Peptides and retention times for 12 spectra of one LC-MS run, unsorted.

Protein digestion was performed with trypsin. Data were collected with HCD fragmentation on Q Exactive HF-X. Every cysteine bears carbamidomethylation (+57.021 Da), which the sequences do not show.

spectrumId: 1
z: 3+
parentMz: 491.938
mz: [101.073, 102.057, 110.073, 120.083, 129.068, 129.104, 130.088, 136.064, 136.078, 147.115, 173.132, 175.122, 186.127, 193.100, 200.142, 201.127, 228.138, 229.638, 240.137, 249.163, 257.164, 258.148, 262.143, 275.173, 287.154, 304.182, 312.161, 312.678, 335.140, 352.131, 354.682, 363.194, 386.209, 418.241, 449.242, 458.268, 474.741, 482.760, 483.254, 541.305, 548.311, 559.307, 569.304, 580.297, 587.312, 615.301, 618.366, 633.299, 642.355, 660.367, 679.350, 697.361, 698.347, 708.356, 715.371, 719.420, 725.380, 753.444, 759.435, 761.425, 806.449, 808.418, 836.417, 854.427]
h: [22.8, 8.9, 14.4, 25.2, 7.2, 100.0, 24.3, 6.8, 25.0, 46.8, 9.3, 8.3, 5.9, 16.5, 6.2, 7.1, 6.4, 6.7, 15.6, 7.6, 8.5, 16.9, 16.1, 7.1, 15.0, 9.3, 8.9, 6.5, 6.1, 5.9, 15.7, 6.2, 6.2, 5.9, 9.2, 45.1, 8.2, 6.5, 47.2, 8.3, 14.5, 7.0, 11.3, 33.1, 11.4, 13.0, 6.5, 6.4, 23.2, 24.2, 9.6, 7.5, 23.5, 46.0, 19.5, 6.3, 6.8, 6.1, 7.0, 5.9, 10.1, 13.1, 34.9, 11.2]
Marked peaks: 101.073 = Imm-Q | 102.057 = Imm-E | 129.104 = y1-H2O | 130.088 = y1-NH3 | 147.115 = y1 | 229.638 = b4++ | 262.143 = y2 | 312.161 = internal PVD | 449.242 = y8-H2O++ | 458.268 = b4 | 541.305 = b5-H2O | 569.304 = y5-H2O | 587.312 = y5 | 642.355 = b6-H2O | 660.367 = b6 | 697.361 = y6-H2O | 698.347 = y6-NH3 | 715.371 = y6 | 759.435 = b7
Suggested sequence: KISETTVQEPVDK
Conf.: firm, 99%
Recorded at 30.2 min

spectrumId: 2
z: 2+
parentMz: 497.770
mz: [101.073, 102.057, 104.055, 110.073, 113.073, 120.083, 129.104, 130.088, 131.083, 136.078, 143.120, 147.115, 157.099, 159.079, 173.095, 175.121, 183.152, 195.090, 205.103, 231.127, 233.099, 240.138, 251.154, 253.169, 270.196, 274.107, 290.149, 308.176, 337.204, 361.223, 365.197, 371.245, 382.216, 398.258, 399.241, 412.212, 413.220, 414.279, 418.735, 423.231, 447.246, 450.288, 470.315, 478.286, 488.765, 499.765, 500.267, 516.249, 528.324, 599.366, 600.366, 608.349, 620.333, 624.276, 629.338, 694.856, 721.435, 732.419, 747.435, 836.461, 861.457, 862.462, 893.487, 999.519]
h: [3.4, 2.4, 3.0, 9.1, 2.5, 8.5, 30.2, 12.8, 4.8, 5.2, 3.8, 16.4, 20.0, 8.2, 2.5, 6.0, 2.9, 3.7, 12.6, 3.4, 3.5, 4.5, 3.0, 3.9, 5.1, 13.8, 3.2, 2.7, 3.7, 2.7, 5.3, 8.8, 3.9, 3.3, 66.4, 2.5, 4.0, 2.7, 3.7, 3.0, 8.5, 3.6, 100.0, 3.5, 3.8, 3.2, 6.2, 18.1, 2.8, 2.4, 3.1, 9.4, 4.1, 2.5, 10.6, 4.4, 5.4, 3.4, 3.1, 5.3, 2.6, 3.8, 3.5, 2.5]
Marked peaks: 102.057 = Imm-E | 120.083 = Imm-F | 129.104 = y1-H2O | 130.088 = y1-NH3 | 131.083 = a2 | 147.115 = y1 | 159.079 = b2 | 274.107 = b3 | 361.223 = y6++ | 418.735 = y7++ | 423.231 = y3 | 447.246 = y8++ | 488.765 = precursor-H2O++ | 608.349 = y5 | 721.435 = y6 | 836.461 = y7 | 893.487 = y8
Suggested sequence: TGDLGKFEK
Conf.: firm, 99%
Recorded at 30.5 min

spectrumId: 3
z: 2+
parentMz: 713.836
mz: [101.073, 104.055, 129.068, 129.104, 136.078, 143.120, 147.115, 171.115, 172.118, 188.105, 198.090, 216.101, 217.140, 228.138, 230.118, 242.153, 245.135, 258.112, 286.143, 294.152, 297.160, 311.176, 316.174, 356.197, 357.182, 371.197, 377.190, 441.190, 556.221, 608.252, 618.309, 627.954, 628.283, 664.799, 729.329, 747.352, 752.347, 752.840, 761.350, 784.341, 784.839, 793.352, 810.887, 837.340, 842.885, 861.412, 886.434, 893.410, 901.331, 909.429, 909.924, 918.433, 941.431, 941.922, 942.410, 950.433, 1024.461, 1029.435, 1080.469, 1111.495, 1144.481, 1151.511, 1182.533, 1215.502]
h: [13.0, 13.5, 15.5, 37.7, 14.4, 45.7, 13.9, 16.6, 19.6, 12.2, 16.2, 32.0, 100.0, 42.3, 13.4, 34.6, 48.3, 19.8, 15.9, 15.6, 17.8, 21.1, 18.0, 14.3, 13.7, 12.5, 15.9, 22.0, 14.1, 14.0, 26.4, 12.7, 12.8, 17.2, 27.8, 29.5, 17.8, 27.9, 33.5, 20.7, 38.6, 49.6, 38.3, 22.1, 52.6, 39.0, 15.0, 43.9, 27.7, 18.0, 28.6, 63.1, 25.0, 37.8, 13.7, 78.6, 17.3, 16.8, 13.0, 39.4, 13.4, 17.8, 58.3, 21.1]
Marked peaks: 101.073 = Imm-Q | 104.055 = Imm-M | 136.078 = Imm-Y | 217.140 = a2 | 245.135 = b2 | 316.174 = b3 | 618.309 = y4 | 747.352 = y5 | 1024.461 = y7 | 1111.495 = y8 | 1182.533 = y9
Suggested sequence: MLASNYEWQER
Conf.: firm, 98%
Probable co-eluting peptide: AGINTVQELADKSEEDM(ox)M(ox)K, charge 3, m/z 714.33; its peaks: 129.068 = b2 | 147.115 = y1 | 242.153 = b3 | 294.152 = y2 | 356.197 = b4 | 441.190 = y3 | 556.221 = y4 | 1029.435 = y8 | 1215.502 = y10
Recorded at 42.5 min

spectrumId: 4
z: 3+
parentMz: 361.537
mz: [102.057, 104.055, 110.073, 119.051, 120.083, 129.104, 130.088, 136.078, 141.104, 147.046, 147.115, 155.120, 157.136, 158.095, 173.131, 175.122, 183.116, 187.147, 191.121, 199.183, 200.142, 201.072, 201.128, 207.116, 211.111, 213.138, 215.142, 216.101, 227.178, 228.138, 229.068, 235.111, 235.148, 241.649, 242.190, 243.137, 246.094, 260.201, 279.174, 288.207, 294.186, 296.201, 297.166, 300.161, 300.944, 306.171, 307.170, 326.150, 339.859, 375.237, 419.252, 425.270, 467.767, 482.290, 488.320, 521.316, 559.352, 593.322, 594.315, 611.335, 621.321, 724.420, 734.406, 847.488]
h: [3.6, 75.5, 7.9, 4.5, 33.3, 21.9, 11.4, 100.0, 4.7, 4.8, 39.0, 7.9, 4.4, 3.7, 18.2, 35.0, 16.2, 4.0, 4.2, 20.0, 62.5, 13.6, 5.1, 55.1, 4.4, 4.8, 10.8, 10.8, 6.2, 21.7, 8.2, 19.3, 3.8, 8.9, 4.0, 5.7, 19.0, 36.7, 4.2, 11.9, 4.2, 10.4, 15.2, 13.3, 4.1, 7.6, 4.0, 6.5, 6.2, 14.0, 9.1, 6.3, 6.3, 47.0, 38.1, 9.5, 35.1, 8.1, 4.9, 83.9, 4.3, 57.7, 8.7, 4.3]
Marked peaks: 102.057 = Imm-E | 104.055 = Imm-M | 110.073 = Imm-H | 158.095 = y1-NH3 | 175.122 = y1 | 213.138 = y3++ | 229.068 = b2-NH3 | 241.649 = y4++ | 246.094 = b2 | 288.207 = y2 | 297.166 = y5-H2O++ | 300.161 = internal IEG | 306.171 = y5++ | 425.270 = y3 | 467.767 = y8-NH3++ | 482.290 = y4 | 593.322 = y5-H2O | 611.335 = y5 | 724.420 = y6
Suggested sequence: MNIIEGHLR
Conf.: firm, 99%
Recorded at 40.4 min

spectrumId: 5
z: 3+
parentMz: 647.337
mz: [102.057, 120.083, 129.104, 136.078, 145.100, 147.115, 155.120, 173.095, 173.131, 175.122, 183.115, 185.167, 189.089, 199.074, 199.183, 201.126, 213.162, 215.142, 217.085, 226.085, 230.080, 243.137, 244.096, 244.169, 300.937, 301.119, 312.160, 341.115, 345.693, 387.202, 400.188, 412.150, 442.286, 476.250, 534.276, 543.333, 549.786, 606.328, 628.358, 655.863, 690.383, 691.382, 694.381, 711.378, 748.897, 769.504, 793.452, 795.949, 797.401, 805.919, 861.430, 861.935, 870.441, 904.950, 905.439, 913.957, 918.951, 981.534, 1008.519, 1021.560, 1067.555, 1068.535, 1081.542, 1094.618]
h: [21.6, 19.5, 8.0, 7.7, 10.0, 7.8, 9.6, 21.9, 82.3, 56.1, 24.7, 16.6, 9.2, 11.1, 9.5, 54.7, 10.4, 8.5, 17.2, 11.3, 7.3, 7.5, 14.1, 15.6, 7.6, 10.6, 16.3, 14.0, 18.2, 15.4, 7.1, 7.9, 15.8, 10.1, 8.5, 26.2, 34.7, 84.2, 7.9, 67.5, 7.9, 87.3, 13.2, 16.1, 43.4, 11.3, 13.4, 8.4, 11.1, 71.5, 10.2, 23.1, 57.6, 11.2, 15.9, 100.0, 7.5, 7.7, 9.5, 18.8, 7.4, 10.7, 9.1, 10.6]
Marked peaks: 102.057 = Imm-E | 120.083 = Imm-F | 173.131 = a2 | 175.122 = y1 | 183.115 = b2-H2O | 185.167 = internal VI-CO | 189.089 = internal SE-CO | 199.074 = internal SE-H2O | 201.126 = b2 | 213.162 = internal VI | 217.085 = internal SE | 226.085 = internal EN-H2O | 230.080 = internal ND | 244.096 = internal EN | 301.119 = internal NDA | 312.160 = b3-H2O | 345.693 = y5++ | 387.202 = y3 | 400.188 = internal NDAV | 476.250 = y7++ | 549.786 = y8++ | 606.328 = y9++ | 655.863 = y10++ | 690.383 = y5 | 691.382 = y11++ | 748.897 = y12++ | 797.401 = y13-NH3++ | 805.919 = y13++ | 861.430 = y14-H2O++ | 861.935 = y14-NH3++ | 870.441 = y14++ | 904.950 = y15-H2O++ | 905.439 = y15-NH3++ | 913.957 = y15++ | 1081.542 = y8-NH3
Suggested sequence: LSENDAVIFFNFRPDR
Conf.: firm, 99%
Recorded at 57.3 min

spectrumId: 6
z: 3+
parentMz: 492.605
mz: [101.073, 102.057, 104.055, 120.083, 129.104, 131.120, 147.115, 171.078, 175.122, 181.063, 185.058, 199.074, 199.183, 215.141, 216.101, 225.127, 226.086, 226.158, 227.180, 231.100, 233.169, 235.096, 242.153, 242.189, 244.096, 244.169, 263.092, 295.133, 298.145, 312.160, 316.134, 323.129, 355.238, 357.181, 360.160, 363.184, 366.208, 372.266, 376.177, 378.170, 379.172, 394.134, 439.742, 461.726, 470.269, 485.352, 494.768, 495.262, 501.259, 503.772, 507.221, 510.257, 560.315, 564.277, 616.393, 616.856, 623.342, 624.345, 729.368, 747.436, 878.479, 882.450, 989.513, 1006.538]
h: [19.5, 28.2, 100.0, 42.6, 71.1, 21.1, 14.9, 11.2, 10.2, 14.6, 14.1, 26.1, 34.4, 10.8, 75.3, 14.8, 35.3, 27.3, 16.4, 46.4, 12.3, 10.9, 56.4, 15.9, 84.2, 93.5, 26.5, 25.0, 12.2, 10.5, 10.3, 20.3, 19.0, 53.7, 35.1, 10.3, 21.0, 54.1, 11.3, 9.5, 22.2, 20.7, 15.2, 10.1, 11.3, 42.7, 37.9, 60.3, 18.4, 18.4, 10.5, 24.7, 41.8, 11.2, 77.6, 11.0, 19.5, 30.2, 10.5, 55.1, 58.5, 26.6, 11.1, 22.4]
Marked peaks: 101.073 = Imm-Q | 102.057 = Imm-E | 104.055 = Imm-M | 129.104 = y1-H2O | 147.115 = y1 | 199.183 = internal IL-CO | 216.101 = a2 | 226.086 = b2-H2O | 226.158 = y2-H2O | 227.180 = internal IL | 235.096 = internal MM-CO | 242.153 = internal LQ | 242.189 = internal IK | 244.096 = b2 | 244.169 = y2 | 263.092 = internal MM | 355.238 = y3-NH3 | 357.181 = b3 | 372.266 = y3 | 376.177 = internal MMI | 394.134 = internal MMM | 439.742 = y7++ | 470.269 = b4 | 485.352 = y4 | 495.262 = y8-NH3++ | 503.772 = y8++ | 507.221 = internal MMMI | 560.315 = y9++ | 616.393 = y5 | 616.856 = y10++ | 729.368 = b6 | 747.436 = y6 | 878.479 = y7 | 989.513 = y8-NH3 | 1006.538 = y8
Suggested sequence: NEILQMMMIKPK
Conf.: firm, 99%
Recorded at 54.2 min

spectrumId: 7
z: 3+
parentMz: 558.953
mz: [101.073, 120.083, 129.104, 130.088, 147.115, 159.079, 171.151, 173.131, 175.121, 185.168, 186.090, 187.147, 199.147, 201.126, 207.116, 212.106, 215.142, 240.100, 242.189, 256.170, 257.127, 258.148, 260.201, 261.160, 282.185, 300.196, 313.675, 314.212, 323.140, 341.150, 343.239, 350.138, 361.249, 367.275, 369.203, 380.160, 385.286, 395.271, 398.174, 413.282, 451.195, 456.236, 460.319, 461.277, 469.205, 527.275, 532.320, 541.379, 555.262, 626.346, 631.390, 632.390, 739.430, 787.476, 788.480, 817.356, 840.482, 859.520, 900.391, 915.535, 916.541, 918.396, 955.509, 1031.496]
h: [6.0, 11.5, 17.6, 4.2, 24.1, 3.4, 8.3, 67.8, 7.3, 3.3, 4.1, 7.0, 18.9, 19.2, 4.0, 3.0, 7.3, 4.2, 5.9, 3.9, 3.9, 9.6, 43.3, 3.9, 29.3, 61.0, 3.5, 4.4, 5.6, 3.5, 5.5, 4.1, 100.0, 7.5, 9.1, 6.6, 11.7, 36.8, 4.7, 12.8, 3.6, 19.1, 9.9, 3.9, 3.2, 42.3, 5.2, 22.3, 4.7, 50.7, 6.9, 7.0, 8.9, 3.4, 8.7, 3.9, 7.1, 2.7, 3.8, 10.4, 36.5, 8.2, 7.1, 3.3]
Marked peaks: 101.073 = a1 | 120.083 = Imm-F | 175.121 = y1 | 186.090 = b2 | 240.100 = b3-NH3 | 257.127 = b3 | 258.148 = internal VAS | 313.675 = y6++ | 314.212 = internal TIV | 341.150 = b4-NH3 | 350.138 = internal SFD | 369.203 = y3 | 398.174 = b5-NH3 | 456.236 = y4 | 527.275 = y5 | 555.262 = b7-H2O | 626.346 = y6 | 739.430 = y7 | 817.356 = b9-H2O | 840.482 = y8 | 955.509 = y9 | 1031.496 = b11-H2O
Suggested sequence: QGATGASFDTIVASGHR
Conf.: firm, 99%
Recorded at 41.0 min

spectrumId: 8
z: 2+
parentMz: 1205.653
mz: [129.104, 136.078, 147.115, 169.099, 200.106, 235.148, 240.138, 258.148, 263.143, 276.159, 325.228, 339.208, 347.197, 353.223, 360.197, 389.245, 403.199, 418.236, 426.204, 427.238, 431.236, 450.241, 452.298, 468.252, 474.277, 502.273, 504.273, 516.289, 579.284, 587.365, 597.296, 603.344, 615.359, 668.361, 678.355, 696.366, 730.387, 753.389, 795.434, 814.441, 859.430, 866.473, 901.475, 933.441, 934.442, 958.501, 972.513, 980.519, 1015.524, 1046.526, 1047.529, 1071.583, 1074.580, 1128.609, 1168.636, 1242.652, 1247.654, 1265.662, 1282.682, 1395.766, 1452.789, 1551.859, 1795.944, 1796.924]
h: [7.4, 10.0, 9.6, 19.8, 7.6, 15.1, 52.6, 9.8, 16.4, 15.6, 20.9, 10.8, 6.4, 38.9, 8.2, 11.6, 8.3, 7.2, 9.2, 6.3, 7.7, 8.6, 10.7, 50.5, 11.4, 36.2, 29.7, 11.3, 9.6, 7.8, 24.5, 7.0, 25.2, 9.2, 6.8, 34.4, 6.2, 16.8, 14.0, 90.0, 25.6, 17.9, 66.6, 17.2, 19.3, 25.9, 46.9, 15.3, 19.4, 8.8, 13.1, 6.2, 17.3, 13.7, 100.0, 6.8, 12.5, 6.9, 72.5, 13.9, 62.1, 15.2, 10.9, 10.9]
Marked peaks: 129.104 = y1-H2O | 136.078 = Imm-Y | 147.115 = y1 | 169.099 = internal PA | 235.148 = a2 | 240.138 = internal PAA | 258.148 = y2-H2O | 263.143 = b2 | 276.159 = y2 | 353.223 = internal PAAI | 360.197 = b3 | 389.245 = y3 | 426.204 = internal PNVD | 431.236 = b4 | 468.252 = internal PAAID | 474.277 = a5 | 502.273 = b5 | 504.273 = y4 | 587.365 = a6 | 597.296 = internal PAAIDE | 603.344 = y5 | 615.359 = b6 | 730.387 = b7 | 814.441 = y7 | 859.430 = b8 | 901.475 = y8 | 958.501 = b9 | 972.513 = y9 | 1015.524 = b10 | 1071.583 = y10 | 1074.580 = y21++ | 1128.609 = b11 | 1168.636 = y11 | 1242.652 = b12 | 1265.662 = y12-NH3 | 1282.682 = y12 | 1395.766 = y13 | 1452.789 = y14 | 1551.859 = y15 | 1795.944 = y17
Suggested sequence: VYPAAIDEVGINPVASPNVDIEK
Conf.: firm, 99%
Probable co-eluting peptide: GVAQALADSDAYSIIGGGDSAAAAEK, charge 2, m/z 1204.60; its peaks: 347.197 = y3 | 418.236 = y4 | 427.238 = b5 | 933.441 = y11 | 1046.526 = y12
Recorded at 55.0 min

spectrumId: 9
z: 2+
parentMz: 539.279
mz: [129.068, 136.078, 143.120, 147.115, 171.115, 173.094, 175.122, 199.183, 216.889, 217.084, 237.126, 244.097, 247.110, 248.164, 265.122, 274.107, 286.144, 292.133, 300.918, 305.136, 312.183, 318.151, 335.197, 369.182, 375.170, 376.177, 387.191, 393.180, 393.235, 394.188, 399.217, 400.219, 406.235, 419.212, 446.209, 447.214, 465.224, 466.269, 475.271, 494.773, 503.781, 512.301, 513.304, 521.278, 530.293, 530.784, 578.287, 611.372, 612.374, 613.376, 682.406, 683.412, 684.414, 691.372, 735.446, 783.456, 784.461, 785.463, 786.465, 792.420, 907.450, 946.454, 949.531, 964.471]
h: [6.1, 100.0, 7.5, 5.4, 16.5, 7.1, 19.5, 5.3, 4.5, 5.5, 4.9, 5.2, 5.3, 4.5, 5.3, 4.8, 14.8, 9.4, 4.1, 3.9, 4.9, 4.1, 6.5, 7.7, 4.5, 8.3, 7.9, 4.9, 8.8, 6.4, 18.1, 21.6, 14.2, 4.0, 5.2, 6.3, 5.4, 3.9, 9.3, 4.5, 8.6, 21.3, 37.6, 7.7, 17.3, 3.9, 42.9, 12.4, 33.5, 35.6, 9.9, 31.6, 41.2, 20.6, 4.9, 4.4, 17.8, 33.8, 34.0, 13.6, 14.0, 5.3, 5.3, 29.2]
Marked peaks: 143.120 = a2 | 147.115 = y1 | 171.115 = b2 | 244.097 = internal GDA | 248.164 = y2 | 274.107 = internal GDT | 286.144 = b3 | 335.197 = y3 | 369.182 = b4-H2O | 387.191 = b4 | 406.235 = y4 | 578.287 = y6 | 691.372 = y7 | 792.420 = y8 | 907.450 = y9 | 946.454 = y10-H2O | 964.471 = y10
Suggested sequence: LGDTLGDASTK
Conf.: good, 90%
Probable co-eluting peptide: AGYTAVISHR, charge 2, m/z 537.80; its peaks: 129.068 = b2 | 175.122 = y1 | 292.133 = b3 | 312.183 = y2 | 393.180 = b4 | 399.217 = y3 | 512.301 = y4 | 611.372 = y5 | 682.406 = y6 | 783.456 = y7
Recorded at 31.9 min

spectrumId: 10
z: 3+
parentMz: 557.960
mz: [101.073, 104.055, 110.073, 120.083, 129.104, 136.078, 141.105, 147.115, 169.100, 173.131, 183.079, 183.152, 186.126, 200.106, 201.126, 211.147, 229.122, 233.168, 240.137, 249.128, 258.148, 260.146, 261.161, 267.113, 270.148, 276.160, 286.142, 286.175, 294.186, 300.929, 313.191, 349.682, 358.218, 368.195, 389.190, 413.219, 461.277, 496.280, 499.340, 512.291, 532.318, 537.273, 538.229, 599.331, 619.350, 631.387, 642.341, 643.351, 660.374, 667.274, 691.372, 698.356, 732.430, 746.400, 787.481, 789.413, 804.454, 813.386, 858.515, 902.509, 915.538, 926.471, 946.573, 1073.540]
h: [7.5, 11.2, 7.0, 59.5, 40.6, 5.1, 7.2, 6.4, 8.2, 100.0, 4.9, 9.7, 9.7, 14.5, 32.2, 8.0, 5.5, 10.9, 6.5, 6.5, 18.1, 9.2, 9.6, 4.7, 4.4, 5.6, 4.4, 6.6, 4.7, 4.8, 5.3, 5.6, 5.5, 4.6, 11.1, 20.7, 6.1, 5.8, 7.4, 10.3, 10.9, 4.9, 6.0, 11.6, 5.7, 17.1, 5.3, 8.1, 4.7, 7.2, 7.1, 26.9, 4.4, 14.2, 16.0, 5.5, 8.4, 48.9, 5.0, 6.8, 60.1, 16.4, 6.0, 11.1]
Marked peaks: 104.055 = Imm-M | 110.073 = Imm-H | 120.083 = Imm-F | 129.104 = y1-H2O | 147.115 = y1 | 258.148 = y2-H2O | 260.146 = b2 | 276.160 = y2 | 286.142 = internal LDG | 349.682 = y6++ | 358.218 = internal PIF | 389.190 = b3 | 413.219 = y3 | 512.291 = y4 | 537.273 = y9++ | 599.331 = b5 | 642.341 = y11++ | 643.351 = internal PIFLDG | 698.356 = y6 | 746.400 = b6 | 813.386 = y7 | 926.471 = y8 | 1073.540 = y9
Suggested sequence: MKEPIFLDGEVHEK
Conf.: firm, 99%
Recorded at 42.0 min

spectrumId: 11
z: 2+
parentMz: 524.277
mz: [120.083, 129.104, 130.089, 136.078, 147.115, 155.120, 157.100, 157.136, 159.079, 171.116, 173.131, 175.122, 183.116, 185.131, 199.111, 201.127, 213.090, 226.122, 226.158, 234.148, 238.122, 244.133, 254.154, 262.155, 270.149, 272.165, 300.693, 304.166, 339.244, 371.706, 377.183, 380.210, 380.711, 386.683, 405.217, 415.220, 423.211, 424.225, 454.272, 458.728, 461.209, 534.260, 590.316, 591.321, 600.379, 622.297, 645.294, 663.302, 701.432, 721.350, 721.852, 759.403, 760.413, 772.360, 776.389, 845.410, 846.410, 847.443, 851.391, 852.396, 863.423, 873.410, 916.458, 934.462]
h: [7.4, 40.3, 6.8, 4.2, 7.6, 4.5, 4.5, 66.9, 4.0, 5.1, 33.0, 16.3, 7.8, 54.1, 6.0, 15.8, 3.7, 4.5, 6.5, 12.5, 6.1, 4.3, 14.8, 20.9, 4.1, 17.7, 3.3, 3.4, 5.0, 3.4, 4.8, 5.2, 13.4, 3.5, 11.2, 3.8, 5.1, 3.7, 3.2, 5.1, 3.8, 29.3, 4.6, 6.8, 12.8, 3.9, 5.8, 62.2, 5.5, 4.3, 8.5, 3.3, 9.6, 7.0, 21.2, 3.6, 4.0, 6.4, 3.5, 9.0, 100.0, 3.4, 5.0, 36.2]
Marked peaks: 157.136 = a2 | 159.079 = internal AS | 173.131 = internal SL-CO | 175.122 = y1 | 183.116 = internal SL-H2O | 185.131 = b2 | 201.127 = internal SL | 254.154 = b3-H2O | 272.165 = b3 | 304.166 = y2 | 405.217 = y3 | 423.211 = y7-H2O++ | 458.728 = y8-H2O++ | 534.260 = y4 | 645.294 = y5-H2O | 663.302 = y5 | 776.389 = y6 | 845.410 = y7-H2O | 863.423 = y7 | 916.458 = y8-H2O | 934.462 = y8
Suggested sequence: LASLEETER
Conf.: firm, 99%
Recorded at 33.3 min

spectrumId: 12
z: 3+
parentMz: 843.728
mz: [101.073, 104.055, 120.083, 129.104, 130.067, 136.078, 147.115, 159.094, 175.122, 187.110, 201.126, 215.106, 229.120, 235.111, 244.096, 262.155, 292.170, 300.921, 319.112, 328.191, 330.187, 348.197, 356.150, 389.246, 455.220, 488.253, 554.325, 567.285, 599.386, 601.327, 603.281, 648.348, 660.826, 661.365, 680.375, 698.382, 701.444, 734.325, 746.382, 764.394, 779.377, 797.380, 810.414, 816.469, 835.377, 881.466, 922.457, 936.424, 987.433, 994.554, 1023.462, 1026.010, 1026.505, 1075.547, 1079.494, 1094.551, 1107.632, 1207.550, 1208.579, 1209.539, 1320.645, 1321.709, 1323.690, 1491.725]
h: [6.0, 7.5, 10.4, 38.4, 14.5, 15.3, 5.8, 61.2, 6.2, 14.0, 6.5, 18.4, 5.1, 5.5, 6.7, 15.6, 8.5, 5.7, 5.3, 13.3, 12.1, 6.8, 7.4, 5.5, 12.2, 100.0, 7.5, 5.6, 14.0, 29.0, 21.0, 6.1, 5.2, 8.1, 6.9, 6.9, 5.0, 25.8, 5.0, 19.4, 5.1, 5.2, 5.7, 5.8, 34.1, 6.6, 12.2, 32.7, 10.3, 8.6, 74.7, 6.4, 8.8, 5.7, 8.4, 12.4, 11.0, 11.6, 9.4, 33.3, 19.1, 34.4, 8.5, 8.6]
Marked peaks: 101.073 = Imm-Q | 104.055 = Imm-M | 136.078 = Imm-Y | 159.094 = Imm-W | 175.122 = y1 | 244.096 = internal DQ | 262.155 = y2 | 292.170 = b2 | 488.253 = y4 | 603.281 = y5 | 648.348 = b6 | 660.826 = b12++ | 734.325 = y6 | 797.380 = b14++ | 835.377 = y7 | 936.424 = y8 | 1023.462 = y9 | 1079.494 = b10 | 1207.550 = b11 | 1209.539 = y10 | 1320.645 = b12
Suggested sequence: YKGLGEMNADQLWSTTMDPESR
Conf.: firm, 99%
Recorded at 54.2 min